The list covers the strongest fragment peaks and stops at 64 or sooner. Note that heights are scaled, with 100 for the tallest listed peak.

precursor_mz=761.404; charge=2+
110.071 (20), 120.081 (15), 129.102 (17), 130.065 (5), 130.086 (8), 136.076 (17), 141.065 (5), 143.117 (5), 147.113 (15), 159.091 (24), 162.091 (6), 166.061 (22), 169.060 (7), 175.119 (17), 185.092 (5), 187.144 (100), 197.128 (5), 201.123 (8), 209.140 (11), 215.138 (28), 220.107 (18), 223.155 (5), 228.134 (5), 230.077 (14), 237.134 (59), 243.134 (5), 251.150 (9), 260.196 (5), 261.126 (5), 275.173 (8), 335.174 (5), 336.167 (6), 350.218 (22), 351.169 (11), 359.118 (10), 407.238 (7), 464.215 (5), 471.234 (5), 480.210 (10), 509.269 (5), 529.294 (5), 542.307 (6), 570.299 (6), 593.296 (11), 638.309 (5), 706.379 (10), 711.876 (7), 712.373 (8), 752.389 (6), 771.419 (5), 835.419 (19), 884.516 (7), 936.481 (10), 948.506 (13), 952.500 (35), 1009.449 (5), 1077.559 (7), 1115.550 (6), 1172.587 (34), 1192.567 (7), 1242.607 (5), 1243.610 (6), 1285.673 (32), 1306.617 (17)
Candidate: VHLGYPWFFVTR (0.99)
Mods: none
Formula: C77H104N18O15
Calculated monoisotopic mass: 1520.7929 Da
Observed mass: 1520.793 Da
Order not shown by the fragments: P6-T11
Annotation: 110.071: Imm-H | 120.081: Imm-F | 136.076: Imm-Y | 159.091: Imm-W | 175.119: y1 | 201.123: int(VT) | 209.140: a2 | 223.155: int(HL-CO) | 237.134: b2 | 251.150: int(HL) | 350.218: b3 | 407.238: b4 | 471.234: int(HLGY) | 542.307: a5 | 570.299: b5 | 711.876: y11++ | 712.373: y11++ isotope | 752.389: parent-H2O++ | 835.419: b7-H2O | 952.500: y7 | 1115.550: y8 | 1172.587: y9 | 1285.673: y10
Likely co-fragmented peptide: TLNDELEIIEGM(ox)K, 2+, precursor 760.88. Ions: 147.113: y1 | 215.138: b2 | 351.169: y3 | 480.210: y4 | 593.296: y5 | 706.379: y6 | 948.506: y8 | 1192.567: y10 | 1306.617: y11

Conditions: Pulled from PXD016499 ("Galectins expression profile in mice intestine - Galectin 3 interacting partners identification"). Biological source: Mus musculus. Peptides were generated by digestion with trypsin. MS2 fragmentation method: HCD.